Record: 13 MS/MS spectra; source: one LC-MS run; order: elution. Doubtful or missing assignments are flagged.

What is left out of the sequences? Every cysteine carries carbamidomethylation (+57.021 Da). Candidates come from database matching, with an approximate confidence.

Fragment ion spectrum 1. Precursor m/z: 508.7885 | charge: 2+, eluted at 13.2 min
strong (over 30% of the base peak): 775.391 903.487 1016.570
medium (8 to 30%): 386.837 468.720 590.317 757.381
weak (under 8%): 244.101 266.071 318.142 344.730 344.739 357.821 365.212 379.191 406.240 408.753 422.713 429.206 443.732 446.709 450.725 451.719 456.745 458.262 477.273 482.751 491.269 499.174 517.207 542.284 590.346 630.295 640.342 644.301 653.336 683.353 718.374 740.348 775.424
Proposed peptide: LKGQDQSLK
P(correct): 99%
Monoisotopic mass: 1015.5662 Da | Precursor mass error: -3.7 ppm | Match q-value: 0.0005 | Protein: Multicopper oxidase PcoA (CCNA_01015, A0A0H3C598) | Residues: 207-215 | Organism: Caulobacter vibrioides | Order not fixed by the main ion series: Q6-S7, L8-K9
Assignments:
b7 2+: 379.19
int KGQD: 429.21
y8-NH3 2+: 443.73
y4-NH3: 458.26
b5: 542.28
y5: 590.32
b6-NH3: 653.34
y6: 718.37
b7-NH3: 740.35
b7: 757.38
y7: 775.39
y8: 903.49
p: 1016.57

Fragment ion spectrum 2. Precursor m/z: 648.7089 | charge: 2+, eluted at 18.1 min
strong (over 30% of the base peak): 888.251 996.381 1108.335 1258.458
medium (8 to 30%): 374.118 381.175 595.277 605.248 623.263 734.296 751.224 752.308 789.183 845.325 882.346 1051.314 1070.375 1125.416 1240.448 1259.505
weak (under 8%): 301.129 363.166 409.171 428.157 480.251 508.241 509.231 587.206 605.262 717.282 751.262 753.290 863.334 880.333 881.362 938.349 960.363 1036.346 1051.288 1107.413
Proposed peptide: STGYVDEEDED plus a potassium ion in place of a proton (+37.956 Da), site not determined
P(correct): 90%
Protein: Conserved hypothetical cytosolic protein (CCNA_03401, A0A0H3CET9) | Residues: 227-237 | Organism: Caulobacter vibrioides
Assignments:
int DEE: 374.12
a4: 381.18
b4: 409.17
b5: 508.24
b6-H2O: 605.26
b6: 623.26
b7-H2O: 734.30
b7: 752.31
y6: 789.18
b8-H2O: 863.33
b8: 881.36
y7: 888.25
b9: 996.38
y8: 1051.31
b10-H2O: 1107.41
y9: 1108.34
b10: 1125.42

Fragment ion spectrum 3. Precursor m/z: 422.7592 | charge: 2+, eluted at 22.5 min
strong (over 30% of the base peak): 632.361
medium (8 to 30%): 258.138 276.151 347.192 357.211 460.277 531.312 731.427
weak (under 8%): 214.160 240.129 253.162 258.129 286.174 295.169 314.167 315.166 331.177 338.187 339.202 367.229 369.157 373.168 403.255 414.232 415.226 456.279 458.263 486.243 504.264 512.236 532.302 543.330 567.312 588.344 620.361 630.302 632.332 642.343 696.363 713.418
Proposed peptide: LVTAIAEK
P(correct): 99%
Monoisotopic mass: 843.5066 Da | Precursor mass error: -3.2 ppm | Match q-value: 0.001 | Protein: DNA-binding protein HU (hup, B8GX11) | Residues: 7-14 | Organism: Caulobacter vibrioides | Order not fixed by the main ion series: A6-K8
Assignments:
int TAI: 286.17
y3: 347.19
y7-H2O 2+: 357.21
b4-H2O: 367.23
y4: 460.28
y5: 531.31
y6: 632.36
y7-H2O: 713.42
y7: 731.43

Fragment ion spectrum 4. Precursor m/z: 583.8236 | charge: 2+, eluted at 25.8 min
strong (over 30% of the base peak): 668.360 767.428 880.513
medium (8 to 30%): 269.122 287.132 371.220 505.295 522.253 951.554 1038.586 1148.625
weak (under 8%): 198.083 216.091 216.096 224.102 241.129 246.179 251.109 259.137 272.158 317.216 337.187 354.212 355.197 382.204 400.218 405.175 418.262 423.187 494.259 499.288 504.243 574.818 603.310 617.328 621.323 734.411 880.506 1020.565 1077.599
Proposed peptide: GASAIVYSTAVK
P(correct): 99%
Monoisotopic mass: 1165.6343 Da | Precursor mass error: -1.4 ppm | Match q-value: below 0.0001 | Protein: UDP-N-acetylmuramate--L-alanine ligase (murC, B8H086) | Residues: 71-82 | Organism: Caulobacter vibrioides | Order not fixed by the main ion series: G1-A2, V11-K12
Assignments:
b3-H2O: 198.08
b3: 216.10
y2: 246.18
a4: 259.14
b4-H2O: 269.12
int SAI: 272.16
b4: 287.13
y3: 317.22
b5-H2O: 382.20
b5: 400.22
y4: 418.26
int YSTA: 423.19
b6: 499.29
y5: 505.30
p-H2O 2+: 574.82
y6: 668.36
y7: 767.43
y8: 880.51
y9: 951.55
y10-H2O: 1020.57
y10: 1038.59

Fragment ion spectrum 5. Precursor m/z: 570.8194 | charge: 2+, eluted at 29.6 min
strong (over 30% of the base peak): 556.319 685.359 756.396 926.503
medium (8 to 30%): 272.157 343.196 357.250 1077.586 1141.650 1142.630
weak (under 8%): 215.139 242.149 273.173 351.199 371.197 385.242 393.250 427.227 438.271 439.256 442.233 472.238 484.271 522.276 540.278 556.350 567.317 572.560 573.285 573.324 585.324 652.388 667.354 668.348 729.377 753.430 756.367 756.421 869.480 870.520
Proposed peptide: TLGLAEPGLNR
P(correct): 99%
Monoisotopic mass: 1139.6299 Da | Precursor mass error: -4.9 ppm | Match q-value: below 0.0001 | Protein: Ribosome-binding ATPase YchF (ychF, A0A0H3C709) | Residues: 261-271 | Organism: Caulobacter vibrioides | Order not fixed by the main ion series: T1-L2, P7-R11
Assignments:
b2: 215.14
int GLA: 242.15
b3: 272.16
a4: 357.25
b4: 385.24
b5-H2O: 438.27
y4-NH3: 442.23
y5: 556.32
b6-H2O: 567.32
b6: 585.32
y6-H2O: 667.35
y6: 685.36
y7: 756.40
y8: 869.48
y9: 926.50

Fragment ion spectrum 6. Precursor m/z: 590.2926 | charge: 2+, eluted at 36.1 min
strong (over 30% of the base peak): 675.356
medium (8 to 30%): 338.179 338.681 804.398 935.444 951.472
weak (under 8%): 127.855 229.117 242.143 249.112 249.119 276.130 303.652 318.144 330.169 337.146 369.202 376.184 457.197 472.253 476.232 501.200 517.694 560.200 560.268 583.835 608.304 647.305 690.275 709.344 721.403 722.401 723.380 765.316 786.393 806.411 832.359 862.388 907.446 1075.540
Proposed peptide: DLFQ(deam)PQQFR
P(correct): 50%
Assignments:
b2: 229.12
y5 2+: 338.18
b3: 376.18
y7 2+: 476.23
y5: 675.36
y6: 804.40
y7: 951.47

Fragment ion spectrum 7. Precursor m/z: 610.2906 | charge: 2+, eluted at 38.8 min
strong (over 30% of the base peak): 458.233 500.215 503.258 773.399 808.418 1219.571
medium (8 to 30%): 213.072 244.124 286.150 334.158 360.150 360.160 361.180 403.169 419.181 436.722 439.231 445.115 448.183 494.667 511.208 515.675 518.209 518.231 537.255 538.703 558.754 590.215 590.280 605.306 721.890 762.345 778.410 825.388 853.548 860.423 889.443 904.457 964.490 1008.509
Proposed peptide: PDFSALMPDAR
P(correct): 98%
Monoisotopic mass: 1218.5703 Da | Precursor mass error: -3.0 ppm | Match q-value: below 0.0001 | Protein: UDP-2,3-diacylglucosamine pyrophosphatase LpxI (lpxI, Q9A716) | Residues: 78-88 | Organism: Caulobacter vibrioides | Order not fixed by the main ion series: P1-F3, L6-M7, D9-R11
Assignments:
b3: 360.16
y3: 361.18
y4: 458.23
b5-H2O: 500.22
b5: 518.23
b7: 762.35
y7: 773.40
y8: 860.42
p: 1219.57

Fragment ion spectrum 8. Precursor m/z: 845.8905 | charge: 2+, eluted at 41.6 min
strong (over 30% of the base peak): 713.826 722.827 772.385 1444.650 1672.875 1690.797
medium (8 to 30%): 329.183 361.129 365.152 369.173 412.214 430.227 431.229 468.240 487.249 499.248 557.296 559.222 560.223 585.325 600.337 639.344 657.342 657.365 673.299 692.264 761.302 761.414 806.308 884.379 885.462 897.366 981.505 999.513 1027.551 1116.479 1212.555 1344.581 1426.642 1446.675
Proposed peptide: GSALTGGLDLNGDGDTLD
P(correct): 90%
Monoisotopic mass: 1689.7693 Da | Precursor mass error: -1.7 ppm | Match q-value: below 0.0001 | Protein: TonB-dependent receptor (CCNA_00210, A0A0H3C4Q2) | Residues: 357-374 | Organism: Caulobacter vibrioides | Order not fixed by the main ion series: G1-L4, G7-L8, G12-T16, L17-D18
Assignments:
b4: 329.18
b5-H2O: 412.21
b5: 430.23
b6: 487.25
b8-H2O: 639.34
b8: 657.37
y7: 692.26
b9: 772.39
y8: 806.31
b10: 885.46
b11-H2O: 981.51
b11: 999.51
y14-H2O: 1344.58
b16-H2O: 1426.64
b16: 1444.65

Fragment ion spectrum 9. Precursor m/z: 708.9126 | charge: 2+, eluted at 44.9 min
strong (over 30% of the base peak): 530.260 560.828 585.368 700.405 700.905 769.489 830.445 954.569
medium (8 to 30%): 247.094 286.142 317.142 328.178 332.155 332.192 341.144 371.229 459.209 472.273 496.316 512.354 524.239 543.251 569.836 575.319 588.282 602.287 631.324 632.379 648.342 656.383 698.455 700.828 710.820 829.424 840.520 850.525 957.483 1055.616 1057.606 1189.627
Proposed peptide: FLTTNAALPLTVR
P(correct): 99%
Monoisotopic mass: 1415.8136 Da | Precursor mass error: -2.1 ppm | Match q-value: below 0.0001 | Protein: Putative auto-transporter adhesin head GIN domain-containing protein (CCNA_01303, A0A0H3C707) | Residues: 49-61 | Organism: Caulobacter vibrioides | Order not fixed by the main ion series: F1-T3, P9-R13
Assignments:
int TTN: 317.14
y11-H2O 2+: 569.84
y5: 585.37
y6: 698.46
p-NH3 2+: 700.41
p-NH3 2+ isotope: 700.91
y7: 769.49
y8: 840.52
y9: 954.57
y10: 1055.62

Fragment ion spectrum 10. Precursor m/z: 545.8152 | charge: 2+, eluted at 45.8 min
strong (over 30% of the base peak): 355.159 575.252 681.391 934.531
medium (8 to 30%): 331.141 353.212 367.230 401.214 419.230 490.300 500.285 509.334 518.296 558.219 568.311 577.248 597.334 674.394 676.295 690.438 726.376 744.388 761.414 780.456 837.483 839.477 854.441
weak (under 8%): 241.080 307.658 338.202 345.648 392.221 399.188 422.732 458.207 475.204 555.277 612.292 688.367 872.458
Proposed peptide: GVPGVLGLHIE
P(correct): 99%
Monoisotopic mass: 1089.6182 Da | Precursor mass error: -2.2 ppm | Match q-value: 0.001 | Protein: N-acetylglucosamine-6-phosphate deacetylase (CCNA_00452, A0A0H3C4P8) | Residues: 119-129 | Organism: Caulobacter vibrioides | Order not fixed by the main ion series: G1-V2, G7-E11
Assignments:
y5: 568.31
y6: 681.39
y7: 780.46
y8: 837.48
y9: 934.53

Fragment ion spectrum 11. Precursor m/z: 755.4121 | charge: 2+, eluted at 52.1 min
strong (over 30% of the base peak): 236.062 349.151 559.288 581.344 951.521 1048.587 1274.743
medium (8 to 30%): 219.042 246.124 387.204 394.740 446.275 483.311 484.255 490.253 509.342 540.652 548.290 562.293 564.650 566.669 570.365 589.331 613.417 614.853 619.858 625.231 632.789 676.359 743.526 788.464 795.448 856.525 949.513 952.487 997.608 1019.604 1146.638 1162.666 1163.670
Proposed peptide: KAVLTGAFYPILCG
P(correct): 70%
Assignments:
y3: 349.15
int ILC: 387.20
b8 2+: 394.74
int PILC: 484.26
y5: 559.29
b6: 570.37
b11 2+: 581.34
b8: 788.46
b9: 951.52
b10: 1048.59
b12: 1274.74

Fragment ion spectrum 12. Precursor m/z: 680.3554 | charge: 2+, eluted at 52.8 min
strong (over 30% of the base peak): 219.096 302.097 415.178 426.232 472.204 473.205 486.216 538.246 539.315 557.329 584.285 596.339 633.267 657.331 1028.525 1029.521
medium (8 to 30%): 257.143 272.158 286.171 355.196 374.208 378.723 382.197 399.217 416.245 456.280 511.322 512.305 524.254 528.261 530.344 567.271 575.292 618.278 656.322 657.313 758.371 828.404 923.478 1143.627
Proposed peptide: SLATALGLDADLAE
P(correct): 90%
Monoisotopic mass: 1358.6929 Da | Precursor mass error: +2.4 ppm | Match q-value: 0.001 | Protein: Deoxyguanosinetriphosphate triphosphohydrolase-like protein (CCNA_02087, B8GX62) | Residues: 83-96 | Organism: Caulobacter vibrioides | Order not fixed by the main ion series: S1-A3, T4-L6, G7-L8, D9-D11, A13-E14
Assignments:
y2: 219.10
b3: 272.16
int DAD: 302.10
b4-H2O: 355.20
int LDAD: 415.18
b5-H2O: 426.23
b6-H2O: 539.32
b6: 557.33
b7-H2O: 596.34
y6: 633.27
b11: 1028.53

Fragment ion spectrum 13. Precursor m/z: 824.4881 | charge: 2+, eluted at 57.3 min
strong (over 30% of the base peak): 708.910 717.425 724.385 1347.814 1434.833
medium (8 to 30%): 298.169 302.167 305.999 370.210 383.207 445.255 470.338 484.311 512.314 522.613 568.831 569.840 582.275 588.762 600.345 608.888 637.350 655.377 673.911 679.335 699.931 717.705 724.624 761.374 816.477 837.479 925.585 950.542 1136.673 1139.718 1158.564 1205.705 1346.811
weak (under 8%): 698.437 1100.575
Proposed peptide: TLSPLPDLLVRPIVD
P(correct): 99%
Monoisotopic mass: 1646.9607 Da | Precursor mass error: +0.6 ppm | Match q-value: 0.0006 | Protein: Probable nicotinate-nucleotide pyrophosphorylase [carboxylating] (CCNA_03009, A0A0H3CB69) | Residues: 2-16 | Organism: Caulobacter vibrioides | Order not fixed by the main ion series: T1-L2, P4-L5, P6-D7, V10-R11, P12-D15
Assignments:
b3: 302.17
b5: 512.31
y10 2+: 568.83
y12 2+: 673.91
b13-NH3 2+: 699.93
y13-NH3 2+: 708.91
y13 2+: 717.43
b7: 724.39
b8: 837.48
b9: 950.54
y10: 1136.67
b11: 1205.71
y12: 1346.81

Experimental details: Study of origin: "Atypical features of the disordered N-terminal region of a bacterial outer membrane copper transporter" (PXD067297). Sampled organism(s): Caulobacter vibrioides NA1000. Conditions of this sample: strain: NA1000; medium: PYE. The digestion used trypsin. Mass spectrometer: timsTOF Pro.